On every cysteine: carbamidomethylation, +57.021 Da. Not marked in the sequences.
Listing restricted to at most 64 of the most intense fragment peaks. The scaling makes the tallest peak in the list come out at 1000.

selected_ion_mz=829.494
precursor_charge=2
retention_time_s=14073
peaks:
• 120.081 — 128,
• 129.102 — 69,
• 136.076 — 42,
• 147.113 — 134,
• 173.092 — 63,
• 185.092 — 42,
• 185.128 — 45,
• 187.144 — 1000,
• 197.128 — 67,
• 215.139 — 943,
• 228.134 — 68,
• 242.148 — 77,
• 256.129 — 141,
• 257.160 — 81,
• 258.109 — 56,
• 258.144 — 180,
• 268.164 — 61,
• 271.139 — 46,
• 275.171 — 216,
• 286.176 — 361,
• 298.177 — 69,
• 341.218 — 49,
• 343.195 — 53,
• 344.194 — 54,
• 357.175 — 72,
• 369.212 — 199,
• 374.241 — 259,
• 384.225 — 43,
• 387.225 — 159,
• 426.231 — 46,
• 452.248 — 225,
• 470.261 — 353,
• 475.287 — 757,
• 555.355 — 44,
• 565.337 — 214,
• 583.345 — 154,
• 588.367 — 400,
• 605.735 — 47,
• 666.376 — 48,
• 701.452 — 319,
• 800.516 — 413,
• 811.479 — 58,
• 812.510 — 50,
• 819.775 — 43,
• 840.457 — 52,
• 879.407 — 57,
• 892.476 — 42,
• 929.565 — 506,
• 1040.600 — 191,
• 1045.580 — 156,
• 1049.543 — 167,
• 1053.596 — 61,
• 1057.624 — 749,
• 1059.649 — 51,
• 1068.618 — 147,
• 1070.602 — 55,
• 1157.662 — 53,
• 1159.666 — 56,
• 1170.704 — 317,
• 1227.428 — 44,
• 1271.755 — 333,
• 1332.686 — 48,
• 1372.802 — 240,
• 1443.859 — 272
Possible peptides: {"TLATTLQEVLLTVQK": "high, 99%"}
Modified residues: none; Elemental formula: C74H132N18O24; Theoretical neutral mass: 1656.9662 Da; Explained intensity: 77%; Source protein: Granzyme H (GZMH, P20718); Position in protein: 154-168
Assigned peaks:
- y1-H2O, 129.10
- y1, 147.11
- internal AT, 173.09
- internal LA, 185.13
- a2, 187.14
- b2-H2O, 197.13
- b2, 215.14
- internal VQ, 228.13
- internal LQ, 242.15
- y2-H2O, 257.16
- internal QE, 258.11
- y2-NH3, 258.14
- b3-H2O, 268.16
- y2, 275.17
- b3, 286.18
- internal TLQ, 343.20
- internal QEV, 357.18
- b4-H2O, 369.21
- y3, 374.24
- b4, 387.23
- b5-H2O, 470.26
- y4, 475.29
- b6-H2O, 583.35
- y5, 588.37
- y6, 701.45
- y7, 800.52
- y8, 929.57
- y9-NH3, 1040.60
- y9, 1057.62
- b10, 1070.60
- y10, 1170.70
- y11, 1271.76
- y12, 1372.80

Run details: Species sampled: Homo sapiens. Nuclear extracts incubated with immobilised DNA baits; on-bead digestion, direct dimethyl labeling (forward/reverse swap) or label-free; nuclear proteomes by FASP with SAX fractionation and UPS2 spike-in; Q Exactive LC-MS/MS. Sample details: material: peripheral blood mononuclear cell nuclear extract; treatment: none (nuclear proteome); extract: nuclear extract, FASP digest; method: label-free, SAX fractionation; fraction: SAX pH 6. Fragmentation: HCD.